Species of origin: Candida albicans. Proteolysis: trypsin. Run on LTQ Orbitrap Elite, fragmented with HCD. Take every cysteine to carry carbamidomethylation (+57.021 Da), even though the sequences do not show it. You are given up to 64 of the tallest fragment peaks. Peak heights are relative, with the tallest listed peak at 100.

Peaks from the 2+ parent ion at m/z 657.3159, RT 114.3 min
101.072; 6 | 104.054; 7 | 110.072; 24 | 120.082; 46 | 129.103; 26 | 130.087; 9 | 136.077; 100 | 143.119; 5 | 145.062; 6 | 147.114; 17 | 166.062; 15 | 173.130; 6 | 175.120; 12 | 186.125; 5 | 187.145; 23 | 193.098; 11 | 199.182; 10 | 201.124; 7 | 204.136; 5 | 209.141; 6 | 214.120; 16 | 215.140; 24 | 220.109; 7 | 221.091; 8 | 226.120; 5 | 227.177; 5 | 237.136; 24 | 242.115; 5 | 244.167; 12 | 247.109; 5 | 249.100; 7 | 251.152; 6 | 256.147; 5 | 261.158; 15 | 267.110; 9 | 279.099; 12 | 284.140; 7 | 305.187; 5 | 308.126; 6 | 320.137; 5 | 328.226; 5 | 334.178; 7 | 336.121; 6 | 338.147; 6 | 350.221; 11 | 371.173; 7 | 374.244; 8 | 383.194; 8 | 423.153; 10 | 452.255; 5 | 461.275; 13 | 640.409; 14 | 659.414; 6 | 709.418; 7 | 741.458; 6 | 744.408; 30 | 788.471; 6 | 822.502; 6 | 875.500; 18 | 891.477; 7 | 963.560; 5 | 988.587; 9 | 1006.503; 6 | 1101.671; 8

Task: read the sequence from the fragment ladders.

The precursor at m/z 657.3159, charge 2+, has a neutral mass of 1312.617 Da.

y ladder, read from the C-terminal end, beginning with water plus a proton (19.018):
y1 147.114: +128.096 = K
y2 261.158: +114.044 = N
y3 374.244: +113.086 = L/I
y4 461.275: +87.031 = S
y6 744.408: +283.133 = a gap, perhaps P + W
y7 891.477: +147.069 = F
y8 1006.503: +115.026 = D
The gap from the last y ion to the whole peptide (MH+) is 307.12, which corresponds to an open gap

From a start of one proton (1.007), the b ions read from the N-terminal end:
b2 145.062: +144.055 = a gap, perhaps G + S
b3 308.126: +163.064 = Y
b4 423.153: +115.027 = D

What the steps support is [144.055 Da]YDF[283.133 Da]SLNK; they leave the rest open. L is written for L/I.

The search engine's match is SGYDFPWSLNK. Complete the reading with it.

The gap of 144.055 is SG, calculated 144.053.
The gap of 283.133 is PW, calculated 283.132.
The peptide's calculated mass is 1312.609 Da.

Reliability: 99%
Labelled peaks:
120.082 → imm(F)
129.103 → y1-18
130.087 → y1-17
136.077 → imm(Y)
145.062 → b2
147.114 → y1
261.158 → y2
308.126 → b3
336.121 → int(GYD)
371.173 → int(PWS)
374.244 → y3
423.153 → b4
461.275 → y4
744.408 → y6
891.477 → y7
1006.503 → y8